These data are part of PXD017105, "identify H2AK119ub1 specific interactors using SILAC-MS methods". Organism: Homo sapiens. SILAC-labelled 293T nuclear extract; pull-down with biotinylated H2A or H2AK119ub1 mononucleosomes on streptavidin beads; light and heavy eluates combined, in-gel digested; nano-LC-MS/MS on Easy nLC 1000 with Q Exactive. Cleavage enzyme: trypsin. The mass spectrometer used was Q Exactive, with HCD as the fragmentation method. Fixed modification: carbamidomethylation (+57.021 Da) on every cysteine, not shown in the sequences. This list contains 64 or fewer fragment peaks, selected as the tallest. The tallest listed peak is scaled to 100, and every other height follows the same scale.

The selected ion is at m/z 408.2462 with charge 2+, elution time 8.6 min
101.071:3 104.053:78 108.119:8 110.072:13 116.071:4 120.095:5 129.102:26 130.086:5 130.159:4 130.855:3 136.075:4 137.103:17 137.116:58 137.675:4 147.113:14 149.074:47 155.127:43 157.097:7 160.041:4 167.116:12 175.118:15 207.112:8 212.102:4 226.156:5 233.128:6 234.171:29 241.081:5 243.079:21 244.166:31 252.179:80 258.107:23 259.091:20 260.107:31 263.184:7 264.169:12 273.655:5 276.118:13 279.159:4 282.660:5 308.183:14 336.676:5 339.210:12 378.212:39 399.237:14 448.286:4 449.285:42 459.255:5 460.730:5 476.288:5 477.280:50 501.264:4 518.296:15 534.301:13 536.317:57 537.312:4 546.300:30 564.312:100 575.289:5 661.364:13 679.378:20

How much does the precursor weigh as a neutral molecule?
814.478 Da, from (m/z − 1.00728) × 2.

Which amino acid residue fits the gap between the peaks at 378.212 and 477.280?
The separation is 99.068, consistent with valine (V) at residue mass 99.068.

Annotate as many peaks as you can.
{"137.116": "y1-H2O", "155.127": "y1", "252.179": "y2", "264.169": "b2", "273.655": "b5-H2O^2+", "282.660": "b5^2+", "339.210": "y3", "378.212": "b3", "399.237": "precursor-H2O^2+", "449.285": "a4", "477.280": "b4", "536.317": "a5", "546.300": "b5-H2O", "564.312": "b5", "661.364": "b6"}

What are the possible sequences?
R[+10.0083]PNVSPK[+8.0142]
P(correct): 99%
Other candidates: none

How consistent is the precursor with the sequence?
Calculated m/z 408.2463 implies an error of -0.2 ppm.